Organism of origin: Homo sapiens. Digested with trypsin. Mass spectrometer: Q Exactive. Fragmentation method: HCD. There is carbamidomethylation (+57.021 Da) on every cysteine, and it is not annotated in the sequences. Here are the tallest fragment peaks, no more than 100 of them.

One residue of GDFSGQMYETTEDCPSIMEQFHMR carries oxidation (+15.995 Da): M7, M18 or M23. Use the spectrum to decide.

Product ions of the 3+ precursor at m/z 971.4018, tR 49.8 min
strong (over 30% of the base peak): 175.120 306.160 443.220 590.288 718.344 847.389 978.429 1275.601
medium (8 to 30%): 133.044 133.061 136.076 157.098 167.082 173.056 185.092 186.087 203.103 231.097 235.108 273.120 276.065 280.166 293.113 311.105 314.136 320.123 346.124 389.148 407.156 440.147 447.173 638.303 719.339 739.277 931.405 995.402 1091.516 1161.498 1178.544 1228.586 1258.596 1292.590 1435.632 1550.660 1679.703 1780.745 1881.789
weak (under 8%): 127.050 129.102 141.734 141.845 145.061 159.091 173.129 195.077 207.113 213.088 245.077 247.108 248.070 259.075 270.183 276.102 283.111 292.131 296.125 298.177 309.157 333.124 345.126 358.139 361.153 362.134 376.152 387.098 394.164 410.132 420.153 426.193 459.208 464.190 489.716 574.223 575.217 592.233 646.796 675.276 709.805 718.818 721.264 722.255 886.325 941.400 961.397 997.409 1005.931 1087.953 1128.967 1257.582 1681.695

The site that agrees with y7 at 978.429, y9 at 1178.544 and y10 at 1275.601 is M7 and not M18. A fit to y6 at 847.389, y7 at 978.429 and y10 at 1275.601 is obtained with M7 and not with M23. Localized to M7: GDFSGQM[+15.9949]YETTEDCPSIMEQFHMR.

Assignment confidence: very strong, 99%
Peak annotations:
C(cam) immonium: 133.044
Y immonium: 136.076
a2: 145.061
PS-28 internal: 157.098
PS-18 internal: 167.082
b2: 173.056
y1: 175.120
PS internal: 185.092
GQ internal: 186.087
TT internal: 203.103
FS-28 internal: 207.113
ET-18 internal: 213.088
ET internal: 231.097
FS internal: 235.108
ED internal: 245.077
DC-28 internal: 248.070
SGQ internal: 273.120
DC internal: 276.065
QM[+15.9949] internal: 276.102
PSI-18 internal: 280.166
M[+15.9949]Y-28 internal: 283.111
a3: 292.131
YE internal: 293.113
PSI internal: 298.177
y2: 306.160
M[+15.9949]Y internal: 311.105
b3: 320.123
GQM[+15.9949] internal: 333.124
CPS internal: 345.126
TED internal: 346.124
YET-18 internal: 376.152
b4-18: 389.148
YET internal: 394.164
b4: 407.156
SGQM[+15.9949] internal: 420.153
y3-17: 426.193
M[+15.9949]YE internal: 440.147
y3: 443.220
TTED internal: 447.173
y7^2+: 489.716
b6-18: 574.223
b6-17: 575.217
y4: 590.288
b6: 592.233
y10^2+: 638.303
b7-64: 675.276
y11-17^2+: 709.805
y5: 718.344
b7-18: 721.264
b7-17: 722.255
b7: 739.277
y6: 847.389
y15^2+: 941.400
y7-17: 961.397
y7: 978.429
y16-17^2+: 997.409
y16^2+: 1005.931
y8: 1091.516
y9: 1178.544
y10-18: 1257.582
y10: 1275.601
y11: 1435.632
y12: 1550.660
y13: 1679.703
y14: 1780.745
y15: 1881.789